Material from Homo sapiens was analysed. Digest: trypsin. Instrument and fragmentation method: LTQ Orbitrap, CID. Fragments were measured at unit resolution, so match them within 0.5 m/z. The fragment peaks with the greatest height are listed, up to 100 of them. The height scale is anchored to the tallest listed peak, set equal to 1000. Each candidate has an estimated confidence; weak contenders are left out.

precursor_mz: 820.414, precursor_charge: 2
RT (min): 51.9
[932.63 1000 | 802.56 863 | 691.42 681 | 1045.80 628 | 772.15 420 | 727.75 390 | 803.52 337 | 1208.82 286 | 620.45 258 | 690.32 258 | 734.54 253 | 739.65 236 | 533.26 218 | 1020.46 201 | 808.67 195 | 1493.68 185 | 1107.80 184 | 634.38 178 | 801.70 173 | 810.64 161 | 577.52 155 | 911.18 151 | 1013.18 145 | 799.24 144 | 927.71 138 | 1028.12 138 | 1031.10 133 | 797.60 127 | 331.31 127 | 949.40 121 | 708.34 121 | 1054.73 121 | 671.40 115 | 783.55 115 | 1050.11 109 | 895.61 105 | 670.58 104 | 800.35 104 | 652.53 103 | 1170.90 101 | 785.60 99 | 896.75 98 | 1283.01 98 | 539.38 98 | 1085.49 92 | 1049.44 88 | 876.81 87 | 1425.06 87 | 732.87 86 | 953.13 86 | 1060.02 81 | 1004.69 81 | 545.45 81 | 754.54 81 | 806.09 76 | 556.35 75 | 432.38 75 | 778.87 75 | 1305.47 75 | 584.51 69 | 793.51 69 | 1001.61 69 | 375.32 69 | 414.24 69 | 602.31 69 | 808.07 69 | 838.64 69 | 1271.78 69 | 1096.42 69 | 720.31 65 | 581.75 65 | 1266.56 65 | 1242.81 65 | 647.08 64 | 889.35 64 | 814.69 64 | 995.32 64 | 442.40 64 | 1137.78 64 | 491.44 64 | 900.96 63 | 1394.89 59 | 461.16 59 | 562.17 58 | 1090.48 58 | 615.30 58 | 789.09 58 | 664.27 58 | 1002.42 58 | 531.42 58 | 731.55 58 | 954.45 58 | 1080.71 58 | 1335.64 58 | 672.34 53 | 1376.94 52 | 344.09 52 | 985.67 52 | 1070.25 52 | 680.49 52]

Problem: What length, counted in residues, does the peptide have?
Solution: 15 residues.

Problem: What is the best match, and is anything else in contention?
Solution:
1. SQDTYILQASSAEVK: very high

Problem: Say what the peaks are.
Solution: {"b3": 331.31, "y3": 375.32, "b4-H2O": 414.24, "b4": 432.38, "y5": 533.26, "b5-H2O": 577.52, "y6": 620.45, "a6": 680.49, "b6-H2O": 690.32, "y7": 691.42, "b6": 708.34, "a7": 793.51, "y8-NH3": 802.56, "y8-NH3 13C": 803.52, "y9": 932.63, "b8": 949.40, "b9": 1020.46, "y10": 1045.80, "b10-NH3": 1090.48, "b10": 1107.80, "y11": 1208.82, "b13": 1394.89, "y13": 1425.06, "b14": 1493.68}

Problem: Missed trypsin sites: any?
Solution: No missed sites.

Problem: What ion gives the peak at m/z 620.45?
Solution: The signal at m/z 620.45 corresponds to y6, namely the last 6 residues (SSAEVK), charge 1+.